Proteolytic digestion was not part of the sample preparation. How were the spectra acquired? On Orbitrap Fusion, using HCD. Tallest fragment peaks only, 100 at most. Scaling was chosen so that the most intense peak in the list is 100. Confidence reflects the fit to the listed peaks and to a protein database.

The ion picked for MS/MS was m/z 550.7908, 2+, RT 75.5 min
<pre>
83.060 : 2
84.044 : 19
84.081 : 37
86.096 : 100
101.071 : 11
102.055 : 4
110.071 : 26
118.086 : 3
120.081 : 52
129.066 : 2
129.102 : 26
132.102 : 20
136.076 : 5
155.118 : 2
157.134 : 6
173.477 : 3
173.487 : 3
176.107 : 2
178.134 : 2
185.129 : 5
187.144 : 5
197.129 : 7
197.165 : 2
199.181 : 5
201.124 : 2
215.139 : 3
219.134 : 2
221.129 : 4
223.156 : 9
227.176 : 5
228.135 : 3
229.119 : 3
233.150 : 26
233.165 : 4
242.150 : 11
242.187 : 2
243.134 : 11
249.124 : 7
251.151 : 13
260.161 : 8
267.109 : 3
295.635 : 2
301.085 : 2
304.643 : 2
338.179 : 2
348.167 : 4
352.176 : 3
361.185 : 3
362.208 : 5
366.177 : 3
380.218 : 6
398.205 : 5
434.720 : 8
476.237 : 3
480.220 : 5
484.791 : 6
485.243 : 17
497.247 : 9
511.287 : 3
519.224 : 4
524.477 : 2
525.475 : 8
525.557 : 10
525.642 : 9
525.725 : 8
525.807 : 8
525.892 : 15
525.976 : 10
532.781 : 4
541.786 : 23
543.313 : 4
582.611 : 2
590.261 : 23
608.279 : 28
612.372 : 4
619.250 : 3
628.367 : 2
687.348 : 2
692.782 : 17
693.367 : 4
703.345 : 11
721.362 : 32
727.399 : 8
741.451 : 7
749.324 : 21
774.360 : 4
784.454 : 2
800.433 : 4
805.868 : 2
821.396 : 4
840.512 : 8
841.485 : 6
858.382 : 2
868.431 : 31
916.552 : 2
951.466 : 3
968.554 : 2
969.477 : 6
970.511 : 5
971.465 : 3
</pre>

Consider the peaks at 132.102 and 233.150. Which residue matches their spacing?
The separation is 101.048, consistent with threonine (T) at residue mass 101.048.

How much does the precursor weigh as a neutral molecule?
1099.567 Da, the result of (m/z minus 1.00728) times 2.

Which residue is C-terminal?
L/I = leucine or isoleucine.

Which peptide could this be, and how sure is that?
HLDNQIFTI - 0.99

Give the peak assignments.
| m/z | ion |
|---|---|
| 132.10 | y1+ |
| 233.15 | y2+ |
| 380.22 | y3+ |
| 251.15 | b2+ |
| 366.18 | b3+ |
| 480.22 | b4+ |
| 608.28 | b5+ |
| 304.64 | b5++ |
| 721.36 | b6+ |
| 361.19 | b6++ |
| 868.43 | b7+ |
| 434.72 | b7++ |
| 969.48 | b8+ |
| 485.24 | b8++ |
| 215.14 | y2-H2O+ |
| 362.21 | y3-H2O+ |
| 348.17 | b3-H2O+ |
| 295.64 | b5-H2O++ |
| 352.18 | b6-H2O++ |
| 951.47 | b8-H2O+ |
| 476.24 | b8-H2O++ |
| 223.16 | a2+ |
| 338.18 | a3+ |
| 693.37 | a6+ |
| 541.79 | precursor-H2O++ |
| 201.12 | internal LD-CO |
| 221.13 | internal FT-CO |
| 229.12 | internal LD |
| 242.15 | internal QI |
| 249.12 | internal FT |
| 84.04 | imm(Q-NH3) |
| 86.10 | imm(L/I) |
| 101.07 | imm(Q) |
| 110.07 | imm(H) |
| 120.08 | imm(F) |

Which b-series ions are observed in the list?
b2, b3, b4, b5, b6, b7 and b8.

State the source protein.
Extracellular matrix organizing protein FRAS1 (FRAS1, Q86XX4), residues 1816 to 1824.